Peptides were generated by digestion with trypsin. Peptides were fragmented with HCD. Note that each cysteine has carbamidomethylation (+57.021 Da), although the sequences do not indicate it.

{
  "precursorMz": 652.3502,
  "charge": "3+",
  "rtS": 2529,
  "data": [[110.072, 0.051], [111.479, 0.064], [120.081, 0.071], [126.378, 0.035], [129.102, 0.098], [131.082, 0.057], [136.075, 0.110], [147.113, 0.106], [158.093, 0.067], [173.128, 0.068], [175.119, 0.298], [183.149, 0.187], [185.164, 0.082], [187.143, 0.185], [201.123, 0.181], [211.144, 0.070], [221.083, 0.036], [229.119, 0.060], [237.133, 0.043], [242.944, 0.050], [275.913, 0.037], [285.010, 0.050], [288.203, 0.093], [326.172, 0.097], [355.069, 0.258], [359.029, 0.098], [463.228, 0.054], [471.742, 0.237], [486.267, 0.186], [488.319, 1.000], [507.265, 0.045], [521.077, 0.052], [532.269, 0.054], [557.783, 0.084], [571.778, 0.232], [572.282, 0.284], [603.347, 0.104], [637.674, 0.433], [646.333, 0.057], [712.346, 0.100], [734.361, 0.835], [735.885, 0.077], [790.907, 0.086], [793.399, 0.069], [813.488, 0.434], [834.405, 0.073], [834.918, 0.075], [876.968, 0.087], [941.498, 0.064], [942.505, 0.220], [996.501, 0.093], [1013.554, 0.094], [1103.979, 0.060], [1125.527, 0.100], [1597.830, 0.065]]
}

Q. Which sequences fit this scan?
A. TLRN[Deamidated]GRGGEAEPLDLSLR [0.99]

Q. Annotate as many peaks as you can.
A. y1-NH3 158.093 | LS-CO internal 173.128 | y1 175.119 | PL-CO internal 183.149 | a2 187.143 | LS internal 201.123 | PL internal 211.144 | LD internal 229.119 | y2 288.203 | PLD internal 326.172 | b9-NH3(2+) 463.228 | b9(2+) 471.742 | b4 486.267 | y4 488.319 | b10(2+) 507.265 | b11(2+) 571.778 | b11(2+) isotope 572.282 | y5 603.347 | b14(2+) 734.361 | b15(2+) 790.907 | y7 813.488 | y9 1013.554 | b11-NH3 1125.527

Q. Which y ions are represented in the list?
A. y1, y2, y4, y5, y7 and y9.